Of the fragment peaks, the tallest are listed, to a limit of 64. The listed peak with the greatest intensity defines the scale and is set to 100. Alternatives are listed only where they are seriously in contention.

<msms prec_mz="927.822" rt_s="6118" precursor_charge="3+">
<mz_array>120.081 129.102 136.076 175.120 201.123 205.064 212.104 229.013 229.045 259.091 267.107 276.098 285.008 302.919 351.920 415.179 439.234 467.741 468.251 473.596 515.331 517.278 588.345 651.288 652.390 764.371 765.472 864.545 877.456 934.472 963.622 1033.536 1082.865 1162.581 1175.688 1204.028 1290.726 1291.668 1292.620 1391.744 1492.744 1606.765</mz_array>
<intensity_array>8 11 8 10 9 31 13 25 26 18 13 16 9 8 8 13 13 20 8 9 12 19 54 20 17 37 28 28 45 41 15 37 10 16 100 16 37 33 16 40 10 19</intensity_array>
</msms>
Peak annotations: 175.120 = y1; 515.331 = y4; 652.390 = y5; 765.472 = y6; 864.545 = y7; 963.622 = y8; 1175.688 = y10; 588.345 = y10++; 1290.726 = y11; 1391.744 = y12; 267.107 = b2; 651.288 = b5; 764.371 = b6; 877.456 = b7; 439.234 = b7++; 934.472 = b8; 467.741 = b8++; 1033.536 = b9; 517.278 = b9++; 1162.581 = b10; 1606.765 = b14; 201.123 = internal-VT; 259.091 = internal-EE
Putative peptide: HEQQQLLGVEEVTDPDVVLHNLLR [0.99]
Mods: none | Formula: C121H197N35O40 | Cleavages seen: 16 of 23 | Protein match: Deubiquitinating protein VCPIP1 (VCPIP1, Q96JH7) | Residues: 77-100 | Taxon: Homo sapiens | Measured neutral mass: 2780.444 Da

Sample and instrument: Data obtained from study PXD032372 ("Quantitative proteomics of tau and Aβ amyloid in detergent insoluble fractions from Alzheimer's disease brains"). The sample was taken from Homo sapiens. 1% sarkosyl extraction of frontal cortex, 100,000g pellet, trypsin or Lys-N digestion, stable isotope labelled standards, label-free LC-MS/MS on Orbitrap. Digested with trypsin. MS/MS on Orbitrap Eclipse, fragmentation by HCD.